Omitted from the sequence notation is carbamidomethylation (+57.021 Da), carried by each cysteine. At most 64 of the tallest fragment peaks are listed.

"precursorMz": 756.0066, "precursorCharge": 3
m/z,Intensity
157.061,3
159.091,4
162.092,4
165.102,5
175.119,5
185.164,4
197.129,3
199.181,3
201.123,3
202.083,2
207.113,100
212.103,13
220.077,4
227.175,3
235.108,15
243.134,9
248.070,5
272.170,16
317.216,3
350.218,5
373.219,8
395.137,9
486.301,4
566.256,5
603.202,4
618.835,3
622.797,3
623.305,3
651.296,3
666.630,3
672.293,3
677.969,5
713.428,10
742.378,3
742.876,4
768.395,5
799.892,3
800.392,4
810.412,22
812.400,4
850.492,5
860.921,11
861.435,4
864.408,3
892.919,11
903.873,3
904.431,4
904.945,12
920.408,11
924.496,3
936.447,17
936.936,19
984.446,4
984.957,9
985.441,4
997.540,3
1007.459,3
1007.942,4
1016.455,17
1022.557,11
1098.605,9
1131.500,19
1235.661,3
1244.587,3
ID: SFCSGEDM(+15.99)THTFHNLLTPR, probability 0.99
Modified residues: oxidation on M8
Theoretical neutral mass: 2264.9943 Da
Precursor error: +1.6 ppm
Matched intensity: 56%
Bond coverage: 15 of 18
Protein match: Metallo-beta-lactamase domain-containing protein (TRIADDRAFT_37642, B3RTI2)
Observed mass: 2264.998 Da
Fragment ions: 207.113 a2 | 936.447 y16^2 | 1016.455 y17^2 | 272.170 y2 | 235.108 b2 | 892.919 y15^2 | 860.921 y15-CH4SO^2 | 713.428 y6 | 1098.605 y9 | 395.137 b3 | 373.219 y3 | 850.492 y7 | 677.969 y17^3 | 248.070 int(CS) | 175.119 y1 | 486.301 y4 | 742.876 y12^2 13C | 1007.942 y17-NH3^2 | 800.392 y13^2 13C | 220.077 int(CS-CO) | 1007.459 y17-H2O^2 | 799.892 y13^2 | 742.378 y12^2 | 864.408 y14^2 | 1235.661 y10 | 199.181 int(LL-CO) | 227.175 int(LL) | 997.540 y8

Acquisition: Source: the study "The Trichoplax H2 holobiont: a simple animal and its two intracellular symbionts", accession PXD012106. Organism: Trichoplax sp. H2. Recorded for this sample: material: whole animals. Protease for the digest: trypsin. Peptides were fragmented with HCD and the spectra were recorded on Q Exactive.